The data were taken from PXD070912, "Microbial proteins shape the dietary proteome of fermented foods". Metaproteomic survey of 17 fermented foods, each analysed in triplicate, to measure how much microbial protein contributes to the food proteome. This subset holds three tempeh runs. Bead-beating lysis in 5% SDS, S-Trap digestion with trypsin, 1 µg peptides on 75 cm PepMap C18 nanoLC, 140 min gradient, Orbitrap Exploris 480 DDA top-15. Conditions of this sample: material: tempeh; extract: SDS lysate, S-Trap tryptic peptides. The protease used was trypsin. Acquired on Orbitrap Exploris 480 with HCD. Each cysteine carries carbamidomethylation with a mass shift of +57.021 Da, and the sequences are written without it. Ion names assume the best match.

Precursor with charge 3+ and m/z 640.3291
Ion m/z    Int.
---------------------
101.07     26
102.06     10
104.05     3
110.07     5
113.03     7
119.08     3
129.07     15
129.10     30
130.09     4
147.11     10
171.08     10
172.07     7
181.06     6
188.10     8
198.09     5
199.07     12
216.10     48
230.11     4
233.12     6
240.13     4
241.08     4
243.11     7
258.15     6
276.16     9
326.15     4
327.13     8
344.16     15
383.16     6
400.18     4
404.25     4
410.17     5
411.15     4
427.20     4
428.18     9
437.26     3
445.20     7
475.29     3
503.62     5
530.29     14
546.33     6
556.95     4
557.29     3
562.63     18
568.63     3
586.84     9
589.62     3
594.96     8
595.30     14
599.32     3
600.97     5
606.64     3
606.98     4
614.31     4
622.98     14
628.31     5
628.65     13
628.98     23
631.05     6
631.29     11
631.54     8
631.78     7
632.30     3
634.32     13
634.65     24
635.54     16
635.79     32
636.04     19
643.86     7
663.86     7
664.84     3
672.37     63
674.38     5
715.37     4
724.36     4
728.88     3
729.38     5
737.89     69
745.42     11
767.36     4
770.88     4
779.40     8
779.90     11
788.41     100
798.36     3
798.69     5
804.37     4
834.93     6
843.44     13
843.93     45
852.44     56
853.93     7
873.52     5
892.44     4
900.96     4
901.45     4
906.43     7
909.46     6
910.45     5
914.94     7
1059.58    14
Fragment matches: 147.11 y1 +K, 276.16 y2 +E, 404.25 y3 +K, 475.29 y4 +A, 546.33 y5 +A, 674.38 y6 +Q, 745.42 y7 +A, 873.52 y8 +K, 437.26 y8^2, 1059.58 y10 +GE, 530.29 y10^2, 586.84 y11^2 +I, 643.86 y12^2 +N, 672.37 y13^2 +G, 737.89 y14^2 +M, 788.41 y15^2 +T, 852.44 y16^2 +Q, 568.63 y16^3, 909.46 y17^2 +N, 606.64 y17^3, 216.10 b2 +TN, 344.16 b3 +Q, 445.20 b4 +T, 129.10 y1-18, 130.09 y1-17, 258.15 y2-18, 663.86 y13-17^2, 728.88 y14-18^2, 779.40 y15-18^2, 779.90 y15-17^2, 843.44 y16-18^2, 843.93 y16-17^2, 900.96 y17-17^2, 198.09 b2-18, 199.07 b2-17, 326.15 b3-18, 327.13 b3-17, 427.20 b4-18, 428.18 b4-17, 188.10 a2, 634.32 precursor-18^3, 634.65 precursor-17^3, 172.07 int(GN), 230.11 int(QT), 243.11 int(NQ), 101.07 immonium Q, 102.06 immonium E, 104.05 immonium M, 606.98 y17^3 M+1, 729.38 y14-18^2 M+1
Shortlist:
* TNQTMGNIGEKAQAAKEK (very strong)
PTMs: none | Elemental formula: C78H135N25O29S | Intensity explained: 67%